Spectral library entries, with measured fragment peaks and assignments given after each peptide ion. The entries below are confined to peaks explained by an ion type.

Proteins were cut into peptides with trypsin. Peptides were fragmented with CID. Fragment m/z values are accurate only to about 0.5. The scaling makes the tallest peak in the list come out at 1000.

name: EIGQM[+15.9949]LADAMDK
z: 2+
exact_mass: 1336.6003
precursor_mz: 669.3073
mz: [215.1, 225.1, 243.1, 262.2, 393.2, 410.3, 446.2, 464.2, 465.3, 519.8, 539.4, 575.2, 579.2, 580.2, 650.3, 741.4, 759.3, 763.4, 764.4, 856.4, 874.4, 910.4, 911.4, 927.4, 945.6, 1038.4, 1058.4, 1076.5, 1095.5, 1096.5]
y: [58, 44, 32, 203, 259, 314, 52, 678, 97, 143, 696, 74, 1000, 132, 39, 299, 44, 896, 178, 179, 85, 914, 220, 259, 38, 32, 76, 49, 504, 132]
label: ["a2", "b2-H2O", "b2", "y2", "y3", "b4-H2O", "y4-H2O", "y4", "y4 iso1", "y9++", "y10-H2O++", "b5", "y5", "y5 iso1", "y6", "b7-H2O", "b7", "y7", "y7 iso1", "b8-H2O", "b8", "y8", "y8 iso1", "b9-H2O", "b9", "y9", "b10-H2O", "b10", "y10", "y10 iso1"]
Assignment confidence: 99%